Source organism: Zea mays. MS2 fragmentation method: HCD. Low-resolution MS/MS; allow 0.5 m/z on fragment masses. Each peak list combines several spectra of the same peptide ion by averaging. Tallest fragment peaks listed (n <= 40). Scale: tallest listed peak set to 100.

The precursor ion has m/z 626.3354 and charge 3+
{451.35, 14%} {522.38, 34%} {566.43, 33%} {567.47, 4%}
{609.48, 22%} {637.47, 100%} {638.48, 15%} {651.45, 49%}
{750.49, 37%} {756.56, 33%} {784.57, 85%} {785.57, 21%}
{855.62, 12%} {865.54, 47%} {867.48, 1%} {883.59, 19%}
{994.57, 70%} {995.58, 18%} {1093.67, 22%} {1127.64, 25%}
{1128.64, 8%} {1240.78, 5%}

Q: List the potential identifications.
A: RGIPAAAFVEDVEAYLR (prob. 0.99)

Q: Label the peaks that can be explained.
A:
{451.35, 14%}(y3) {522.38, 34%}(y4) {566.43, 33%}(b6) {567.47, 4%}(b6 13C)
{609.48, 22%}(a7) {637.47, 100%}(b7) {638.48, 15%}(b7 13C) {651.45, 49%}(y5)
{750.49, 37%}(y6) {756.56, 33%}(?) {784.57, 85%}(b8) {785.57, 21%}(b8 13C)
{855.62, 12%}(a9) {865.54, 47%}(y7) {867.48, 1%}(?) {883.59, 19%}(b9)
{994.57, 70%}(y8) {995.58, 18%}(y8 13C) {1093.67, 22%}(y9) {1127.64, 25%}(b11)
{1128.64, 8%}(b11 13C) {1240.78, 5%}(y10)

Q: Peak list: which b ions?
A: b6, b7, b8, b9 and b11.

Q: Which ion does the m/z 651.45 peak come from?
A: The peak at m/z 651.45 comes from y5, that is, the last 5 residues (EAYLR), charge 1+.